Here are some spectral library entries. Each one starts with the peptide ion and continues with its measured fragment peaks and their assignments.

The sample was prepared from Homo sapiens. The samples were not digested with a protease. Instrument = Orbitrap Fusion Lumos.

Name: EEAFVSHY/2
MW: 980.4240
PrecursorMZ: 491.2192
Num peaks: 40
102.055 11 a1+
110.072 12 H immonium
120.081 88 F immonium
129.103 37
132.102 30
155.118 20
166.087 11
191.119 18
195.077 15
199.108 12
213.088 19
225.099 32 int(SH)
227.104 32
231.099 41 a2+
241.083 35 b2-H2O+
243.135 12
259.093 21 b2+
312.120 24 b3-H2O+
313.152 25
313.225 39
319.141 56 y2+
324.168 17 int(VSH)
340.188 13
358.199 70
384.190 12
406.174 91 y3+
431.194 12
459.247 11
505.243 100 y4+
524.321 14
539.248 14
597.375 13
607.359 36
625.369 69
652.312 82 y5+
670.344 33
720.334 12
723.350 71 y6+
823.471 11
851.466 83
Match confidence: 99%

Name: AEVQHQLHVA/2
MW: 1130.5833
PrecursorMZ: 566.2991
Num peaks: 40
102.055 4 E immonium
110.072 10 H immonium
122.082 3
129.103 42
136.076 5
173.093 5 a2+
178.151 5
189.124 4 y2+
195.088 4
200.140 3 int(VQ-CO)
201.088 13 b2+
201.135 3
226.156 7
228.135 4 int(VQ)
259.093 3
300.156 4 b3+
326.183 7 y3+
407.721 3
560.340 5
673.404 3
693.334 7 b6+
704.386 17 y6+
742.602 3
743.397 8
806.419 22 b7+
815.421 4 y7-NH3+
832.446 14 y7+
833.071 3
915.487 45 a8+
931.515 25 y8+
943.477 87 b8+
949.455 4
1002.436 7
1014.549 10 a9+
1042.546 28 b9+
1060.557 7 y9+
1114.573 7
1131.393 5
1131.539 21
1131.595 100 prec+
Match confidence: 99%